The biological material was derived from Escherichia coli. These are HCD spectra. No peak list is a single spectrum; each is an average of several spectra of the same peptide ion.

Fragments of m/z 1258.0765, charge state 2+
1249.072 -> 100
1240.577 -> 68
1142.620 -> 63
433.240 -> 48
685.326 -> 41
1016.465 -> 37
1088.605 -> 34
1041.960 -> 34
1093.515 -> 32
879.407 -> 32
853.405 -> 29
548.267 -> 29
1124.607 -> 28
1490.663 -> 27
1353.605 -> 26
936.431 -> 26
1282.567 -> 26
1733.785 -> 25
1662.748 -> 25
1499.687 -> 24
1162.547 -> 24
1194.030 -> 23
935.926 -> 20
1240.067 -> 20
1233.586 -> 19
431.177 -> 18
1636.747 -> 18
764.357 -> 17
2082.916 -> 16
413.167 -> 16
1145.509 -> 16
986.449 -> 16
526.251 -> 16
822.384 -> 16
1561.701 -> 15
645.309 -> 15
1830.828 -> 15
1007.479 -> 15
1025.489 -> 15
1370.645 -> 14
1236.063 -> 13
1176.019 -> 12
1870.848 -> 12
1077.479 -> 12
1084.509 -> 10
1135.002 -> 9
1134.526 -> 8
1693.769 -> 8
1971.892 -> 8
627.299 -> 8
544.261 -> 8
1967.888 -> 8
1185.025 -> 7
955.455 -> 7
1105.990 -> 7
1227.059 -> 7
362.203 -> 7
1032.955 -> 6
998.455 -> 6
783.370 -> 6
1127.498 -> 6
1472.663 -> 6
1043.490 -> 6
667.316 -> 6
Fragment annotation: y4+ at 362.203, b4-H2O+ at 413.167, b4+ at 431.177, y5+ at 433.240, b5-H2O+ at 526.251, b5+ at 544.261, y6+ at 548.267, b6-H2O+ at 627.299, b6+ at 645.309, y7-H2O+ at 667.316, y7+ at 685.326, b7-H2O+ at 764.357, y8+ at 822.384, b8+ at 853.405, y9+ at 879.407, y18++ at 935.926, y18++ M+1 at 936.431, y19++ at 986.449, y10-H2O+ at 998.455, b10-H2O+ at 1007.479, y10+ at 1016.465, b10+ at 1025.489, b19-H2O++ at 1032.955, b19++ at 1041.960, b20++ at 1077.479, y21-H2O++ at 1084.509, y21++ at 1093.515, b21++ at 1105.990, y11-H2O+ at 1127.498, y11+ at 1145.509, b11+ at 1162.547, b23-H2O++ at 1176.019, b23++ at 1185.025, b12+ at 1233.586, precursor-H2O++ at 1249.072, y12+ at 1282.567, y13+ at 1353.605, b13+ at 1370.645, y14-H2O+ at 1472.663, y14+ at 1490.663, b14+ at 1499.687, y15+ at 1561.701, b15+ at 1636.747, y16+ at 1662.748, b16+ at 1693.769, y17+ at 1733.785, b17+ at 1830.828, y18+ at 1870.848, b18+ at 1967.888, y19+ at 1971.892, b19+ at 2082.916
Top candidate: (+42.01)-ATDTLTHATAHAHEHGHHDAGGTK
Estimated confidence: 99%
Also possible: none
Molecular formula: C104H155N37O37 | Order not fixed by the main ion series: A1-D3, G22-T23